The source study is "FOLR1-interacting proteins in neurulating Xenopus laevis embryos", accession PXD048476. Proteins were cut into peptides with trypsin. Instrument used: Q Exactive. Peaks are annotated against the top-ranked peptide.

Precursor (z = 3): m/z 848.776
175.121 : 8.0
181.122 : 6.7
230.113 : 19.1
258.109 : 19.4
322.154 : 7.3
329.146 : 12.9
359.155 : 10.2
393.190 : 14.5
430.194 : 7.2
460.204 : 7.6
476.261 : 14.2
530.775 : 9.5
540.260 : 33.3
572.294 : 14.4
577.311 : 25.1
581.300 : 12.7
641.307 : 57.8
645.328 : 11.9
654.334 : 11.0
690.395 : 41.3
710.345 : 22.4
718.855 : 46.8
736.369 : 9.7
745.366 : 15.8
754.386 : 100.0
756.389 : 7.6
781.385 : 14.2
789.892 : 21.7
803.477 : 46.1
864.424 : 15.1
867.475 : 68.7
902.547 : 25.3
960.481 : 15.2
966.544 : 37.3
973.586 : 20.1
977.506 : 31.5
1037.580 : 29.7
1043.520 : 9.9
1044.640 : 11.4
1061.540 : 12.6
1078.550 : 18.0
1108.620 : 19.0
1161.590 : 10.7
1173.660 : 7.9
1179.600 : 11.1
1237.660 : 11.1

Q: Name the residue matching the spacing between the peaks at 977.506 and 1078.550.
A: Observed 101.044, residue mass 101.048, matched to threonine (T).

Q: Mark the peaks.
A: y1 = 175.12, y2 = 322.15, y3 = 393.19, y4 = 540.26, y5 = 641.31, y6 = 754.39, y7 = 867.48, y8 = 966.54, y9 = 1037.58, y10 = 1108.62, y11 = 1237.66, b7 = 864.42, b8 = 977.51, b9 = 1078.55, b10 = 1179.60, b11^2 = 654.33, b12^2 = 718.86, b14^2 = 789.89, y4-64 = 476.26, y5-64 = 577.31, y6-64 = 690.40, y7-64 = 803.48, y8-64 = 902.55, y9-64 = 973.59, y11-64 = 1173.66, b8-17 = 960.48, b9-18^2 = 530.78, b10-18 = 1161.59, b10-18^2 = 581.30, b11-18^2 = 645.33, b12-17^2 = 710.35, b13-18^2 = 745.37, b14-17^2 = 781.39, internal TQ = 230.11, internal QE = 258.11, internal QEA = 329.15, internal TQE = 359.16, internal TQEA = 430.19, internal TTQE = 460.20

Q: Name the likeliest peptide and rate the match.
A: QLIHNEELTTQEAAVLITFAM[Oxidation]R [confident]

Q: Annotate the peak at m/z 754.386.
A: The peak at m/z 754.386 belongs to y6, i.e. the last 6 residues (ITFAMR), charge 1+.